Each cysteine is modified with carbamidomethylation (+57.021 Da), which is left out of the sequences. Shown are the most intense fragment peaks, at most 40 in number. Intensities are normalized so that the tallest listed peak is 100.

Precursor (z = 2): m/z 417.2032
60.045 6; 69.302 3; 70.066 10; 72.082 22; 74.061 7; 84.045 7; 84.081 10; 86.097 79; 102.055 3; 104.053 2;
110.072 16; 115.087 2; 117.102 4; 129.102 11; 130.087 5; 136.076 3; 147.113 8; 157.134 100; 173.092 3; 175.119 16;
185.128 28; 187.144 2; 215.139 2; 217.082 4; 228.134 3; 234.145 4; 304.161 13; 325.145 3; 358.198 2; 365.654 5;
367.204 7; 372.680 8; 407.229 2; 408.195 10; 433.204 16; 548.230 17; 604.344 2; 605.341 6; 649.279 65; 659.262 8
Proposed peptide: ALTDEER (prob. 0.95)
Modified residues: none
Chemical formula: C33H56N10O15
Bond coverage: 5 of 6
Protein match: Translation initiation factor IF-2 (infB, A0ABX6EI45)
Annotation: y1 +R 175.119; y2 +E 304.161; y3 +E 433.204; y4 +D 548.230; y5 +T 649.279; y5++ 325.145; b2 +AL 185.128; y6-H2O++ 372.680; a2 157.134; precursor-H2O++ 408.195; int LT-CO 187.144; int LT 215.139; int TD 217.082; immonium T 74.061; immonium E-H2O 84.045; immonium L/I 86.097; immonium E 102.055

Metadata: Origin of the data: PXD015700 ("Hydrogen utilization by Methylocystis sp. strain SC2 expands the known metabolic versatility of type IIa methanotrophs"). The analysed material came from Methylocystis hydrogenophila. Recorded for this sample: strain: SC2; material: cells. Proteins were cut into peptides with trypsin. Measurements were performed with Q Exactive as the instrument.